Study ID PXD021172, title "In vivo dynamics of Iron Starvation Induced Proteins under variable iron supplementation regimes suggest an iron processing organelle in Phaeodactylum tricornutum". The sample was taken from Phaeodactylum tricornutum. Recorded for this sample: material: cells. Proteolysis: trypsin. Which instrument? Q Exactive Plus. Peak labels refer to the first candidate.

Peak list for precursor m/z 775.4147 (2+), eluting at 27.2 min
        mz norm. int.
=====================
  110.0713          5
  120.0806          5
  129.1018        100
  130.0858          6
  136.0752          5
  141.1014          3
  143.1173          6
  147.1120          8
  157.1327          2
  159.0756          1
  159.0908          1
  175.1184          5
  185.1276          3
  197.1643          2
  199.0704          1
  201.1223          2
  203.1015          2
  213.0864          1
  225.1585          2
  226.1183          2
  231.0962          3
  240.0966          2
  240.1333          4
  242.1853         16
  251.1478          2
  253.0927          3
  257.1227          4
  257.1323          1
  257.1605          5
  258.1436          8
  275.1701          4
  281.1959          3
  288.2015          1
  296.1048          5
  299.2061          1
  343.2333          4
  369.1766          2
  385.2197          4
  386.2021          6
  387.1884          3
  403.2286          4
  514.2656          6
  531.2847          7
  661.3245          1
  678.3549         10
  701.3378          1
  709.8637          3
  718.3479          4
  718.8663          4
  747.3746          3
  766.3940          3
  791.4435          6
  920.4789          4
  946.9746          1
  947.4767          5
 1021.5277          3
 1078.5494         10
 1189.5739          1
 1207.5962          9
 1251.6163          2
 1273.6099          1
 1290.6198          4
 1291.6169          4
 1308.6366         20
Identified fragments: 147.11 is y_1 | 275.17 is y_2 | 403.23 is y_3 | 531.28 is y_4 | 678.35 is y_5 | 791.44 is y_6 | 920.48 is y_7 | 1021.53 is y_8 | 1078.55 is y_9 | 1207.60 is y_10 | 1308.64 is y_11 | 718.87 is y_12++ | 242.19 is b_2 | 343.23 is b_3 | 129.10 is y_1-H2O | 130.09 is y_1-NH3 | 257.16 is y_2-H2O | 258.14 is y_2-NH3 | 385.22 is y_3-H2O | 386.20 is y_3-NH3 | 514.27 is y_4-NH3 | 661.32 is y_5-NH3 | 1189.57 is y_10-H2O | 1290.62 is y_11-H2O | 1291.62 is y_11-NH3 | 709.86 is y_12-H2O++ | 225.16 is b_2-NH3 | 159.08 is int GT | 203.10 is int TE-CO | 213.09 is int TE-H2O | 231.10 is int TE | 257.12 is int QQ | 120.08 is F immonium
What it could be:
1) LKTEGTELFQQQK (prob. 99%)
Modifications: none
Formula: C68H112N18O23
Calculated mass: 1548.8148 Da
Precursor mass error: +0.0 ppm
Backbone bonds with an ion: 12 of 12
Source protein: peptidylprolyl isomerase (PTTT1_LOCUS36602, A0A8J9X4R7)
Residues: 148-160
Precursor neutral mass: 1548.815 Da